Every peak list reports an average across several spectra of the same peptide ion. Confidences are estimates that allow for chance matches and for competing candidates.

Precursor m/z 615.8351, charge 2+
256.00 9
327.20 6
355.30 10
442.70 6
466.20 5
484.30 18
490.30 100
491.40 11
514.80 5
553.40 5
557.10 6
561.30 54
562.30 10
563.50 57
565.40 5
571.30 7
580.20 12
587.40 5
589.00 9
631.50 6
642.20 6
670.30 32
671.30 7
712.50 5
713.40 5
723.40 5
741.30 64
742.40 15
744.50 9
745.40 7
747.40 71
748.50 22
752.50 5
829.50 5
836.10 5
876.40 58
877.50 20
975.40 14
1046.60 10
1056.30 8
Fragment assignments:
| m/z | ion |
|---|---|
| 256.00 | b3 |
| 327.20 | a4 |
| 355.30 | b4 |
| 466.20 | b5-H2O |
| 484.30 | b5 |
| 490.30 | y4 |
| 491.40 | y4+i |
| 514.80 | y9-H2O(2+) |
| 561.30 | y5 |
| 562.30 | y5+i |
| 571.30 | y10-H2O(2+) |
| 580.20 | y10(2+) |
| 670.30 | b6 |
| 671.30 | b6+i |
| 713.40 | a7 |
| 723.40 | b7-H2O |
| 741.30 | b7 |
| 742.40 | b7+i |
| 747.40 | y6 |
| 748.50 | y6+i |
| 876.40 | y7 |
| 877.50 | y7+i |
| 975.40 | y8 |
| 1046.60 | y9 |
| 1056.30 | b10 |
Peptide matches: {"ALAVEWAPFAR": "very strong"}
From protein: Sorbose reductase sou1 (sou1, Q9Y6Z9)

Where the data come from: The sample analysed here came from Schizosaccharomyces pombe. The fragments were produced by CID. MS2 resolution: low (0.5 m/z tolerance).